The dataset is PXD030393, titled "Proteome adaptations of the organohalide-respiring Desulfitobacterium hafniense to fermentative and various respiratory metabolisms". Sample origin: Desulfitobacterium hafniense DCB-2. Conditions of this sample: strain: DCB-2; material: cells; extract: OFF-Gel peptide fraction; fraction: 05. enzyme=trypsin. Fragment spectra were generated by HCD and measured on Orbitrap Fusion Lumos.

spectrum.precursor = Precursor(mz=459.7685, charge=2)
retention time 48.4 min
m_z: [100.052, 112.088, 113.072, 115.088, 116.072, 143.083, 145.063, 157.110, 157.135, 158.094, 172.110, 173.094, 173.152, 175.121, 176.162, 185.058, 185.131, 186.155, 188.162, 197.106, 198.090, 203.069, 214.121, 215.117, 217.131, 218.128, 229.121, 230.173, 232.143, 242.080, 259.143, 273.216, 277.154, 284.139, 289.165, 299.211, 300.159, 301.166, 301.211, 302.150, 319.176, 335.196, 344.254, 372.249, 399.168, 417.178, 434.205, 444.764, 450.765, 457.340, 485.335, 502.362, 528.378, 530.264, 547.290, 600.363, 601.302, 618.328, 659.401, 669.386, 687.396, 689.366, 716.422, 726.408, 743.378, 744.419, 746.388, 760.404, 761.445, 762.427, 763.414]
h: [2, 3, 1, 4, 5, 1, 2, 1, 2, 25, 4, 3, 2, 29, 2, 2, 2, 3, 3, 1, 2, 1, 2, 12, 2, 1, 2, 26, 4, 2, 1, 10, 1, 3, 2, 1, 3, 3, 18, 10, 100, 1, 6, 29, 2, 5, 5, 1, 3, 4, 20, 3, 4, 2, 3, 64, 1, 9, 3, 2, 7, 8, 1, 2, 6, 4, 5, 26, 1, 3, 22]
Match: [TMT6plex]-AALDSGR (0.99)
Molecular formula: C35[13C]4H68N11[15N]O13; Bonds covered: 6 of 6; From protein: Extracellular solute-binding protein family 3 (Dhaf_1043, B8FZM9); Precursor neutral mass: 917.522 Da; Order taken from the database: none
Assignments: 175.121 y1 +R; 232.143 y2 +G; 319.176 y3 +S; 434.205 y4 +D; 547.290 y5 +L; 618.328 y6 +A; 301.211 b1 +[TMT6plex]-A; 372.249 b2 +A; 485.335 b3 +L; 600.363 b4 +D; 687.396 b5 +S; 744.419 b6 +G; 157.110 y1-H2O; 158.094 y1-NH3; 215.117 y2-NH3; 301.166 y3-H2O; 302.150 y3-NH3; 417.178 y4-NH3; 530.264 y5-NH3; 601.302 y6-NH3; 669.386 b5-H2O; 726.408 b6-H2O; 273.216 a1; 344.254 a2; 457.340 a3; 659.401 a5; 716.422 a6; 450.765 parent-H2O++; 145.063 internal SG; 157.135 internal AL-CO; 185.058 internal DS-H2O; 185.131 internal AL; 203.069 internal DS; 229.121 internal LD; 300.159 internal ALD; 112.088 immonium R-NH3; 230.173 tag ion